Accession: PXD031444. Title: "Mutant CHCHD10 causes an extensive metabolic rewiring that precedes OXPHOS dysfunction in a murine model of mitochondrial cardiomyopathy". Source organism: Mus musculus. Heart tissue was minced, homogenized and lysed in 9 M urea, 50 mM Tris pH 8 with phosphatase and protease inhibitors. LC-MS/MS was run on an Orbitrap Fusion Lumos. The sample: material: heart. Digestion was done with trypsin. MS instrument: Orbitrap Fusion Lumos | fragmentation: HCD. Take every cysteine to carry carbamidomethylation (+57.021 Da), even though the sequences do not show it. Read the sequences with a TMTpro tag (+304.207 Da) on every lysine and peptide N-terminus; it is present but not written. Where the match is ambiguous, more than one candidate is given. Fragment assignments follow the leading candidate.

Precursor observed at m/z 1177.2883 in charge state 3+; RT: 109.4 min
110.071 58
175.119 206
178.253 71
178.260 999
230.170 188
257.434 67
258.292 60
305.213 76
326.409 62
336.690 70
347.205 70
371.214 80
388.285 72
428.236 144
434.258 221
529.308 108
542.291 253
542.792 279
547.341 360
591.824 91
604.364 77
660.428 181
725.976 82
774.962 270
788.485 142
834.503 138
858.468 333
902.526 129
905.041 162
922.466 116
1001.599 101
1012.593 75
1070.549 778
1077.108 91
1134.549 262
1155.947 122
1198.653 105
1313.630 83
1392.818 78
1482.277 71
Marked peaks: 175.119 = y1; 347.205 = y3; 922.466 = y8; 1134.549 = y10; 434.258 = b1; 547.341 = b2; 660.428 = b3; 788.485 = b4; 902.526 = b5; 1001.599 = b6; 774.962 = b8++; 905.041 = b10++; 1012.593 = b12++; 1077.108 = b13++; 1198.653 = b16++; 529.308 = y5-CH4SO; 858.468 = y8-CH4SO; 1070.549 = y10-CH4SO; 1313.630 = y13-CH4SO; 1155.947 = precursor-CH4SO+++; 305.213 = tag ion
Sequences that fit:
1. ELIQNVKDFLSQEGADPDSIEM(ox)VATR - 99%
Mods: oxidation on M22; Chemical formula: C140[13C]14H251N35[15N]4O52S; Theoretical neutral mass: 3528.8267 Da; Error: +4.6 ppm; Matched intensity: 58%; Cleavages seen: 14 of 25; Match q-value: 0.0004; Source protein: Laminin subunit beta-2 (Lamb2, Q61292); Location: 1515-1540; Protein's organism: Mus musculus; Neutral mass: 3528.843 Da